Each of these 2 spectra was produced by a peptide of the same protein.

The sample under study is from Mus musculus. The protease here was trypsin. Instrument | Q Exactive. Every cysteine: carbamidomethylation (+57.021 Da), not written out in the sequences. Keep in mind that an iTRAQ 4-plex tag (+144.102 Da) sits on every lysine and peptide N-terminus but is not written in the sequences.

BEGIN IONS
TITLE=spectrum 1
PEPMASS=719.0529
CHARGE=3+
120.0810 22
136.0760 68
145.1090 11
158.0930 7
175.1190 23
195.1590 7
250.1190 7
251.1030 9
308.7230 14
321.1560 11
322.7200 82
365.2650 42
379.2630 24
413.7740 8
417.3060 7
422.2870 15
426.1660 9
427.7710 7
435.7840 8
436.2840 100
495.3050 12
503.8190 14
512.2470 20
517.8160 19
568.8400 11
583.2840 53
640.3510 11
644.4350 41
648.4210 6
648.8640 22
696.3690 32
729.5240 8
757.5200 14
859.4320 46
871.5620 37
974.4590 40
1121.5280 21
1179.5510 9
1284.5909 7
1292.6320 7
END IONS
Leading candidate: KLNINYFDYLASSYR
Probability: 99%
Next best: none
Peak assignments: 120.0810 (imm(F)), 136.0760 (imm(Y)), 145.1090 (cleaved tag), 158.0930 (y_1-NH3), 175.1190 (y_1), 251.1030 (int(SY)), 321.1560 (y_2-NH3), 322.7200 (b_3^2), 379.2630 (b_4^2), 417.3060 (b_1), 426.1660 (int(YFD)), 427.7710 (b_5-NH3^2), 436.2840 (b_5^2), 512.2470 (y_4), 517.8160 (b_6^2), 583.2840 (y_5), 640.3510 (b_8-NH3^2), 644.4350 (b_3), 648.8640 (b_8^2), 696.3690 (y_6), 729.5240 (a_4), 757.5200 (b_4), 859.4320 (y_7), 871.5620 (b_5), 974.4590 (y_8), 1121.5280 (y_9), 1284.5909 (y_10)

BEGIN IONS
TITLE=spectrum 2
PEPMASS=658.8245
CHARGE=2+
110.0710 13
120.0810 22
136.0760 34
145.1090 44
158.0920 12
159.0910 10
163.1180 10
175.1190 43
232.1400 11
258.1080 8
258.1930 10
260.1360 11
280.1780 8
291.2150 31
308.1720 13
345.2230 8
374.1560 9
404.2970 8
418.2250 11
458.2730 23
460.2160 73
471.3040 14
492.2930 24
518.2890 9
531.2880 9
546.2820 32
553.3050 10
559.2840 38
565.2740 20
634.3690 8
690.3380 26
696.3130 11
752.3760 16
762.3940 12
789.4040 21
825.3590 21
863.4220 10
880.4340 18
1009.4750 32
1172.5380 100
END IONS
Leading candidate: YEQMEFLGR
Probability: 99%
Next best: none
Peak assignments: 120.0810 (imm(F)), 136.0760 (imm(Y)), 145.1090 (cleaved tag), 158.0920 (y_1-NH3), 175.1190 (y_1), 232.1400 (y_2), 280.1780 (a_1), 308.1720 (b_1), 345.2230 (y_3), 492.2930 (y_4), 565.2740 (b_3), 696.3130 (b_4), 752.3760 (y_6), 825.3590 (b_5), 880.4340 (y_7), 1009.4750 (y_8)

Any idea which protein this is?
Cation channel sperm-associated auxiliary subunit TMEM249 (Tmem249, A0A2R8VHF7).

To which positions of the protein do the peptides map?
YEQMEFLGR (110-118), KLNINYFDYLASSYR (123-137).

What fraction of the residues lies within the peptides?
24 of the 171 residues, or 14%.